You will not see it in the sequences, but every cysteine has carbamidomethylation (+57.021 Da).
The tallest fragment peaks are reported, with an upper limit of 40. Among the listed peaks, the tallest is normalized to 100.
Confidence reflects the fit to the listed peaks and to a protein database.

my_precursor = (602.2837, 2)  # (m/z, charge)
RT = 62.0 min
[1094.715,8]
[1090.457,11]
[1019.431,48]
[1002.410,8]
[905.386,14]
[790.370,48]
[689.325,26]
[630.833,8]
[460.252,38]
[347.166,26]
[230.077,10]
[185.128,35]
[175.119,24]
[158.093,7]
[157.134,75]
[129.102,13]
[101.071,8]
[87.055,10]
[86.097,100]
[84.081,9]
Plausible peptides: {"LANDTNDIGDR": "99%"}
Elemental formula: C47H78N16O21 | Calculated mass: 1202.5527 Da | Mass error: +0.1 ppm | Cleavages seen: 8 of 10 | From protein: TOG domain-containing protein (gcn-1, B3CJ34) | Species: Caenorhabditis elegans | Precursor neutral mass: 1202.553 Da
Peak annotations:
- 175.119: y(1)
- 347.166: y(3)
- 460.252: y(4)
- 689.325: y(6)
- 790.370: y(7)
- 905.386: y(8)
- 1019.431: y(9)
- 1090.457: y(10)
- 185.128: b(2)
- 158.093: y(1)-NH3
- 1002.410: y(9)-NH3
- 157.134: a(2)
- 230.077: int(ND)
- 86.097: immonium L/I
- 87.055: immonium N

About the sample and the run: Sample: Caenorhabditis elegans. Sample details: material: whole animals, neuronal proteins labelled by TurboID; genotype: pkc-1(nj3) loss of function; pan-neuronal TurboID; time: young adult; extract: streptavidin-enriched proteins, total peptides. Proteins were cut into peptides with trypsin. MS instrument: Q Exactive HF | fragmentation: HCD.